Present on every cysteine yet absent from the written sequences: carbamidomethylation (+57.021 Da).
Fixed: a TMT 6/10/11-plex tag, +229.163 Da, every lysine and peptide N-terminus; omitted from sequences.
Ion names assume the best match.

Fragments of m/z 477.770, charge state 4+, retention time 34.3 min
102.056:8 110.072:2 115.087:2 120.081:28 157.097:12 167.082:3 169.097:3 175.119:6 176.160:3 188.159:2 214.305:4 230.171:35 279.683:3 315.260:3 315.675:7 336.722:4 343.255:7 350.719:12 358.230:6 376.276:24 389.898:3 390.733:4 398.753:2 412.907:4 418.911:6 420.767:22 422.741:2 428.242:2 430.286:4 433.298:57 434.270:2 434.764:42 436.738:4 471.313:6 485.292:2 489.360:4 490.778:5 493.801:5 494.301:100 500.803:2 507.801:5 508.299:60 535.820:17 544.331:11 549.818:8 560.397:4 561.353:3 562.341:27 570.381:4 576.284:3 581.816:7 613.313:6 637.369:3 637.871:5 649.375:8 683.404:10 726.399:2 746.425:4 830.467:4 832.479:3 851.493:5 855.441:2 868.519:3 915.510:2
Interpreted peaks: y1 +K (376.28); y2 +G (433.30); y3 +E (562.34); y4 +S (649.38); y5 +P (746.43); b1 +I (343.26); b2 +S (430.29); b3 +N (544.33); b4^2+ +R (350.72); b6 +PA (868.52); b6^2+ (434.76); b7^2+ +F (508.30); b8^2+ +M(+15.99) (581.82); b4-17 (683.40); b5-17^2+ (390.73); b6-17 (851.49); a1 (315.26); int(PA) (169.10); immonium E (102.06); immonium F (120.08); tag ion (230.17)
Sequence: ISNRPAFM(+15.99)PSEGK (confidence 0.99)
Theoretical neutral mass: 1907.0341 Da
Bond coverage: 11 of 12
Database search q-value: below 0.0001
Measured neutral mass: 1907.051 Da
Residues the ladder does not order: P5-A6

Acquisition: The sample derives from Mus musculus. The sample: material: skeletal muscle. Enzyme used for proteolysis: trypsin. Analysis was carried out on Q Exactive HF.